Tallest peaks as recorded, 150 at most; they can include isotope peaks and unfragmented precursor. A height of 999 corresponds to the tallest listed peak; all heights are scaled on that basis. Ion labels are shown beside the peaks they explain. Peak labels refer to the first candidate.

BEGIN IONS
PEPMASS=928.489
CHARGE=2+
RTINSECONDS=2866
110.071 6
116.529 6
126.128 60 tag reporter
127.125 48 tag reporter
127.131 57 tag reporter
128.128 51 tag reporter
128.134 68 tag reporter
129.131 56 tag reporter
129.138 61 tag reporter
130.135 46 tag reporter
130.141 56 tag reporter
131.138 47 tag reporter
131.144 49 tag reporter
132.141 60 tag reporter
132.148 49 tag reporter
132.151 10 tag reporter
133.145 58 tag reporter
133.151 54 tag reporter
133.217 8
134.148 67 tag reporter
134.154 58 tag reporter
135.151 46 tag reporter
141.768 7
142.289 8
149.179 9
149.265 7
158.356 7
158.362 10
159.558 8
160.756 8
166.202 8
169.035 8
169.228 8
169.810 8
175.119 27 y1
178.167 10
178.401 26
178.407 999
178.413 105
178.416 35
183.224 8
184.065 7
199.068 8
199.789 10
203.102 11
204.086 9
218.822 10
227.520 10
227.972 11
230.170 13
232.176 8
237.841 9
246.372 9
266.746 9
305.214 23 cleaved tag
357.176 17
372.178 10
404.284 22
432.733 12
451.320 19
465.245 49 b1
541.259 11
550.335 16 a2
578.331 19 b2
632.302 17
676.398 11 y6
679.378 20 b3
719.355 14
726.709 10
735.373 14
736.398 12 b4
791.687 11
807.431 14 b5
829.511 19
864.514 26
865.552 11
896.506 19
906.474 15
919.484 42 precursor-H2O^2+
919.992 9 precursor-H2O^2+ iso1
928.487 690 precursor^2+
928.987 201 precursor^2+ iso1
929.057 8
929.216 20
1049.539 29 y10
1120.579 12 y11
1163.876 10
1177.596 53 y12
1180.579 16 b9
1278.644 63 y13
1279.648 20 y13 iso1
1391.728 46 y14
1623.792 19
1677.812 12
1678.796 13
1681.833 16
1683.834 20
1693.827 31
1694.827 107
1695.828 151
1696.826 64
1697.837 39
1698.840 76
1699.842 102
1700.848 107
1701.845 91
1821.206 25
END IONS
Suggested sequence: [+304.2071]-C[+57.0215]LTGAGC[+57.0215]GVLSSTLR - 99%
Formula: C70[13C]7H135N21[15N]2O25S2 | Calculated mass: 1854.9616 Da | Share of listed intensity explained: 48% | Cleavages seen: 7 of 14 | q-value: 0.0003 | Protein: Ribonuclease inhibitor (RNH1, P13489) | Residues: 96-110 | Precursor neutral mass: 1854.963 Da | Cleavage: one end was not made by the enzyme

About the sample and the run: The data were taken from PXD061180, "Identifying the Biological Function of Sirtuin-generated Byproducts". The sample was taken from Homo sapiens. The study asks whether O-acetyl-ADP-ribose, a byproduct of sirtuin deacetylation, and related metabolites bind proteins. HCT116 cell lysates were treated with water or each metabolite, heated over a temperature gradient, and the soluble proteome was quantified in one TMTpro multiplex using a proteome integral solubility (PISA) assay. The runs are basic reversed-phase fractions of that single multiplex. Experimental condition: strain: HCT116; material: cell lysate; extract: soluble fraction after 48-58 °C heat gradient; multiplexed treatments: water control, O-acetyl-ADP-ribose, ADP-ribose, nicotinamide, NAD, AMP (1 mM each). Proteins were digested with trypsin. The spectra come from Orbitrap Fusion Lumos, and fragmentation was by HCD.